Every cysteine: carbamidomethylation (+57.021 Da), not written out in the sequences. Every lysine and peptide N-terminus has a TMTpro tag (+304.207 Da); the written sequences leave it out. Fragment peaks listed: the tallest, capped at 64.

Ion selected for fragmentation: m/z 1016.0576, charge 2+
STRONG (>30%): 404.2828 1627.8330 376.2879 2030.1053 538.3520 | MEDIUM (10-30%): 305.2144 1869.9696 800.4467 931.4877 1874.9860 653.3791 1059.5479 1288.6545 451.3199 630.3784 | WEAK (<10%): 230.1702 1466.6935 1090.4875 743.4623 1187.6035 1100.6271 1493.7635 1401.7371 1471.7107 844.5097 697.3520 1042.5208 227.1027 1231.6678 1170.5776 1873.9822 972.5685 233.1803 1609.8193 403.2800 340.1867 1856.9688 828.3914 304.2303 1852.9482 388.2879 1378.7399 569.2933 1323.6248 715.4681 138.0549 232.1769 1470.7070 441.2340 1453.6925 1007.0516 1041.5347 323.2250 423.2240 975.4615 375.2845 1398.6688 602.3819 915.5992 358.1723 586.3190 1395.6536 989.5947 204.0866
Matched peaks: 451.32 = y1 +K, 538.35 = y2 +S, 653.38 = y3 +D, 800.45 = y4 +F, 931.49 = y5 +M, 1059.55 = y6 +Q, 1187.60 = y7 +Q, 1288.65 = y8 +T, 1401.74 = y9 +L, 1627.83 = y11 +PE, 404.28 = b1 +V, 630.38 = b3 +PE, 743.46 = b4 +L, 844.51 = b5 +T, 972.57 = b6 +Q, 1100.63 = b7 +Q, 1231.67 = b8 +M, 1378.74 = b9 +F, 1493.76 = b10 +D, 1041.53 = y6-H2O, 1042.52 = y6-NH3, 1170.58 = y7-NH3, 1609.82 = y11-H2O, 376.29 = a1, 602.38 = a3, 715.47 = a4, 1007.05 = precursor-H2O^2, 227.10 = int PE, 340.19 = int PEL, 358.17 = int TQQ, 441.23 = int PELT, 569.29 = int PELTQ, 697.35 = int PELTQQ, 305.21 = tag ion
Sequences that fit:
- VPELTQQMFDSK (confidence 0.99)
Mods: only the fixed ones | Molecular formula: C78[13C]14H149N17[15N]4O27S | Monoisotopic mass: 2030.1004 Da | Cleavages seen: 10 of 11 | Precursor neutral mass: 2030.101 Da | Cleavage: one end was not made by the enzyme | Order not shown by the fragments: P2-E3

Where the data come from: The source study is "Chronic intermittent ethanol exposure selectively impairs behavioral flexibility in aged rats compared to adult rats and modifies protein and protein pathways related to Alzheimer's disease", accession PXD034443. This sample is of Rattus norvegicus origin. Sample conditions: material: hippocampus; time: young adult (8 weeks old at start); tmt mix: ethanol gavage and water gavage rats; fraction: 7. Proteins were subjected to digestion with trypsin. Spectrometer: Q Exactive HF.